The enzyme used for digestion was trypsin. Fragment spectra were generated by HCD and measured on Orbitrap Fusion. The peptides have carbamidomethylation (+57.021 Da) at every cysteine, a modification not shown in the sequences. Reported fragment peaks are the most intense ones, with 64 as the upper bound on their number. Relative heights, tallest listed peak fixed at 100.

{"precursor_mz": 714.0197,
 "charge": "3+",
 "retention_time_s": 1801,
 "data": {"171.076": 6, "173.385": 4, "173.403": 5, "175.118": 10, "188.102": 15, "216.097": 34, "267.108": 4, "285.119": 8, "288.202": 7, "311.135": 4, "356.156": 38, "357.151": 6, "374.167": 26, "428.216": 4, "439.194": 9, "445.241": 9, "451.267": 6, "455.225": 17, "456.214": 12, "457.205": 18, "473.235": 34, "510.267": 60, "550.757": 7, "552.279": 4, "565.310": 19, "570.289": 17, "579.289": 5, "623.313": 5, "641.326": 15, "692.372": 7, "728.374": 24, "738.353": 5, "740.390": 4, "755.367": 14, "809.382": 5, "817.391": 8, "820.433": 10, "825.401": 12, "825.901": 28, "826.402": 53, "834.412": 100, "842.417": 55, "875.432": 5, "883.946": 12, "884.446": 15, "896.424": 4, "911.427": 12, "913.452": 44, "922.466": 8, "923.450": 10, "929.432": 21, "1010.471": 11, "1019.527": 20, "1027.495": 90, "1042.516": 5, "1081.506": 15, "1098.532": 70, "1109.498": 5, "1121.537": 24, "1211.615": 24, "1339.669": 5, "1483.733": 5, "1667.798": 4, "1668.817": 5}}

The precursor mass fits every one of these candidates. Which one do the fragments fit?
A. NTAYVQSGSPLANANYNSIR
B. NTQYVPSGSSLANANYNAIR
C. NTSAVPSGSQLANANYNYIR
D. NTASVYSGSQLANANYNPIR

NTSAVPSGSQLANANYNYIR, candidate C. Match counts for b and y ions: 3 for A, 4 for B, 21 for C and 8 for D.

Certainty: 99%
Annotation: 175.118 -> y1; 288.202 -> y2; 451.267 -> y3; 565.310 -> y4; 728.374 -> y5; 842.417 -> y6; 913.452 -> y7; 1027.495 -> y8; 1098.532 -> y9; 1211.615 -> y10; 1339.669 -> y11; 1483.733 -> y13; 1667.798 -> y15; 834.412 -> y15++; 883.946 -> y16++; 216.097 -> b2; 374.167 -> b4; 473.235 -> b5; 570.289 -> b6; 929.432 -> b10; 1042.516 -> b11; 896.424 -> y7-NH3; 1010.471 -> y8-NH3; 1081.506 -> y9-NH3; 825.901 -> y15-NH3++; 875.432 -> y16-NH3++; 285.119 -> b3-H2O; 356.156 -> b4-H2O; 455.225 -> b5-H2O; 456.214 -> b5-NH3; 552.279 -> b6-H2O; 911.427 -> b10-H2O; 188.102 -> a2; 445.241 -> a5; 457.205 -> int PSGSQ; 826.402 -> y15-NH3++ M+1; 884.446 -> y16++ M+1